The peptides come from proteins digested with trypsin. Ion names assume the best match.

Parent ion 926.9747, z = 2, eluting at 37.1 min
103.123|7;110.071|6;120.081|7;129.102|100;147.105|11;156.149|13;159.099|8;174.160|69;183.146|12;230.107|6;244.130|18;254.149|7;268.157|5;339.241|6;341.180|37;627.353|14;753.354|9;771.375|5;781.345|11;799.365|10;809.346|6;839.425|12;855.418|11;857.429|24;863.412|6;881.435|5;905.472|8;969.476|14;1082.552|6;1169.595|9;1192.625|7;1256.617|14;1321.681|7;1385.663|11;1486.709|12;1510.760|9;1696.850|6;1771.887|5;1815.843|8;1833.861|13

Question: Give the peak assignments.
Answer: {"y8": 969.476, "y9": 1082.552, "y10": 1169.595, "y11": 1256.617, "y12": 1385.663, "y13": 1486.709, "y15": 1696.850, "b3": 254.149, "y8-CH4SO": 905.472, "y11-CH4SO": 1192.625, "a2": 129.102}

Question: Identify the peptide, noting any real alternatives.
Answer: VGPLTESSIYEM[+15.9949]QALAK
P(correct): 99%
Also possible: n/a

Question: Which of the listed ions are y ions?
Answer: y8, y9, y10, y11, y12, y13 and y15.